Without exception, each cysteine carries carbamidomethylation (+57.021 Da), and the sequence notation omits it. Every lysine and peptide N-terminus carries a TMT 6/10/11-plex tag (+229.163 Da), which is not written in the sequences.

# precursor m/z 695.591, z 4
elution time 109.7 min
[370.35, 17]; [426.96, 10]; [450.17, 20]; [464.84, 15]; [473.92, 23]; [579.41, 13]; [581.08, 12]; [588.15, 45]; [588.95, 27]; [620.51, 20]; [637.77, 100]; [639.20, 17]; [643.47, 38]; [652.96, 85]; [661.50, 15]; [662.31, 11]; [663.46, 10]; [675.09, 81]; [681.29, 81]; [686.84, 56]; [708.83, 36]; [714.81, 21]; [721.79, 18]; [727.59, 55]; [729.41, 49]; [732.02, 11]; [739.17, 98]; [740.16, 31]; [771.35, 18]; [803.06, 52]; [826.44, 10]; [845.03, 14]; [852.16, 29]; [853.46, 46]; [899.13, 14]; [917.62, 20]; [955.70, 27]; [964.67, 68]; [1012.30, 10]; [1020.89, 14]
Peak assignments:
450.17 → y3 +FQR
581.08 → y4 +M
739.17 → y6 +TG
852.16 → y7 +I
620.51 → y10++ +CNL
729.41 → y12++ +MS
803.06 → y13++ +F
853.46 → y14++ +T
917.62 → y15++ +Q
732.02 → b4
727.59 → b10++
964.67 → b14++
1020.89 → b15++ +I
473.92 → b2 or b6++
740.16 → y6 isotope
Assignment: FPEELTQTFMSCNLITGMFQR [confident, 99%]
Mods: only the fixed ones
Formula: C120[13C]4H192N29[15N]O36S3
Matched intensity: 41%
Bond coverage: 11 of 20
Protein's organism: Mus musculus
Order not shown by the fragments: F1-E4, L5-T6, C12-L14, T16-G17, F19-R21

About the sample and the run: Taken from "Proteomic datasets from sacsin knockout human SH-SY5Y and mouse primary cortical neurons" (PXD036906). Biological source: Mus musculus. Protease: trypsin. Fragmentation = CID. Fragment m/z values are accurate only to about 0.5.